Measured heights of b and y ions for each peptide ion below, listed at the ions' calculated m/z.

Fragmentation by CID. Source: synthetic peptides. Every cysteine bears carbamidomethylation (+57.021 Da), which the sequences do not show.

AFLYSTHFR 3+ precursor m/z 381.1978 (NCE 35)
175.119: 0.1 y1, 219.113: 13.5 b2, 230.127: 0.1 y3^2, 280.651: 0.2 y4^2, 322.187: 0.3 y2
324.167: 1.4 y5^2, 332.197: 2.6 b3, 405.698: 16.4 y6^2, 410.703: 0.1 b7^2, 459.246: 0.1 y3
462.240: 100.0 y7^2, 484.237: 0.1 b8^2, 495.260: 0.2 b4, 535.775: 5.4 y8^2, 560.294: 0.2 y4
582.292: 0.1 b5, 647.326: 0.9 y5, 810.389: 0.1 y6

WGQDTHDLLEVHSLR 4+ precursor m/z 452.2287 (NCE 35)
171.436: 1.0 y4^3, 175.119: 0.5 y1, 188.121: 0.1 y3^2, 204.459: 0.1 y5^3, 244.108: 1.2 b2
256.651: 3.2 y4^2, 285.168: 0.2 y7^3, 288.203: 0.9 y2, 306.185: 16.1 y5^2, 361.205: 0.2 y9^3
363.154: 0.6 b6^2, 370.706: 0.7 y6^2, 372.167: 0.7 b3, 375.235: 4.9 y3, 406.891: 4.1 y10^3
420.667: 1.1 b7^2, 427.248: 4.5 y7^2, 440.574: 100.0 y11^3, 477.209: 0.2 b8^2, 477.893: 1.0 b12^3
478.916: 6.8 y12^3, 483.790: 2.5 y8^2, 487.194: 6.3 b4, 512.294: 2.2 y4, 521.602: 5.4 y13^3
533.751: 0.7 b9^2, 540.609: 31.5 y14^3, 541.304: 15.8 y9^2, 588.241: 0.3 b5, 598.273: 3.4 b10^2
609.833: 0.9 y10^2, 611.362: 1.0 y5, 660.357: 0.5 y11^2, 716.336: 0.2 b12^2, 717.870: 1.0 y12^2
725.300: 0.2 b6, 740.405: 0.5 y6, 759.852: 0.1 b13^2, 810.410: 0.1 y14^2, 816.394: 0.1 b14^2
853.489: 0.2 y7, 953.411: 0.1 b8, 966.573: 0.1 y8, 1066.495: 0.1 b9, 1081.600: 0.1 y9
1195.538: 0.1 b10

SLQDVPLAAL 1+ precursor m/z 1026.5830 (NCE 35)
329.182: 0.8 b3, 387.260: 1.0 y4, 444.209: 1.5 b4, 484.313: 100.0 y5, 543.277: 9.2 b5
583.381: 4.6 y6, 640.330: 3.4 b6, 698.408: 1.6 y7, 753.414: 7.6 b7, 824.451: 57.2 b8
826.467: 5.1 y8, 895.488: 78.6 b9, 939.551: 1.5 y9

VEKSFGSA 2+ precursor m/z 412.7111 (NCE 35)
177.087: 2.5 y2, 229.118: 40.6 b2, 234.108: 3.2 y3, 296.160: 0.1 b5^2, 298.656: 0.4 y6^2
357.213: 3.1 b3, 363.177: 2.1 y7^2, 368.187: 18.5 b7^2, 381.177: 21.2 y4, 444.245: 1.1 b4
468.209: 4.5 y5, 591.314: 4.4 b5, 596.304: 100.0 y6, 648.335: 4.7 b6, 725.346: 19.2 y7
735.367: 6.6 b7

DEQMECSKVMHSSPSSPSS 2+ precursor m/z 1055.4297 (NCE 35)
373.135: 12.3 b3, 377.167: 7.5 y4, 464.199: 1.4 y5, 502.211: 0.6 y10^2, 504.176: 10.6 b4
554.226: 1.0 b9^2, 561.251: 100.0 y6, 633.218: 16.7 b5, 648.284: 38.0 y7, 659.309: 1.1 y13^2
688.276: 4.3 b11^2, 731.792: 4.8 b12^2, 735.316: 27.1 y8, 739.324: 5.6 y14^2, 775.308: 13.4 b13^2
793.249: 12.3 b6, 803.845: 3.8 y15^2, 823.834: 6.3 b14^2, 867.350: 11.2 b15^2, 869.366: 18.1 y16^2
872.374: 84.1 y9, 880.281: 14.5 b7, 910.866: 43.8 b16^2, 933.395: 29.8 y17^2, 959.392: 6.9 b17^2
997.916: 63.0 y18^2, 1002.908: 41.2 b18^2, 1003.415: 71.4 y10, 1008.376: 11.3 b8

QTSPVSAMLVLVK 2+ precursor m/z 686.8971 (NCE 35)
230.114: 13.5 b2, 246.181: 8.5 y2, 317.146: 11.0 b3, 359.265: 35.4 y3, 387.251: 2.0 y7^2
414.198: 2.8 b4, 458.334: 22.6 y4, 480.302: 2.0 y9^2, 513.267: 5.1 b5, 528.828: 60.3 y10^2
571.418: 24.5 y5, 572.344: 32.3 y11^2, 600.299: 5.1 b6, 622.868: 17.8 y12^2, 671.336: 40.2 b7
702.458: 42.4 y6, 773.495: 29.5 y7, 802.376: 4.7 b8, 860.527: 100.0 y8, 915.460: 3.2 b9
959.596: 6.0 y9, 1014.529: 6.6 b10, 1056.649: 56.0 y10, 1127.613: 7.1 b11, 1143.681: 43.9 y11
1226.681: 14.6 b12, 1244.728: 3.4 y12

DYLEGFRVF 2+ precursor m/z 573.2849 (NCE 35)
166.086: 4.8 y1, 265.155: 12.3 y2, 279.098: 42.1 b2, 313.176: 0.2 y5^2, 377.698: 0.4 y6^2
392.182: 33.7 b3, 421.256: 34.3 y3, 434.240: 24.7 y7^2, 441.211: 11.8 b7^2, 490.745: 18.8 b8^2
515.771: 2.3 y8^2, 521.224: 41.9 b4, 568.324: 8.4 y4, 578.246: 0.7 b5, 625.346: 100.0 y5
725.314: 21.3 b6, 754.388: 81.4 y6, 867.472: 41.3 y7, 881.415: 29.4 b7, 980.484: 39.6 b8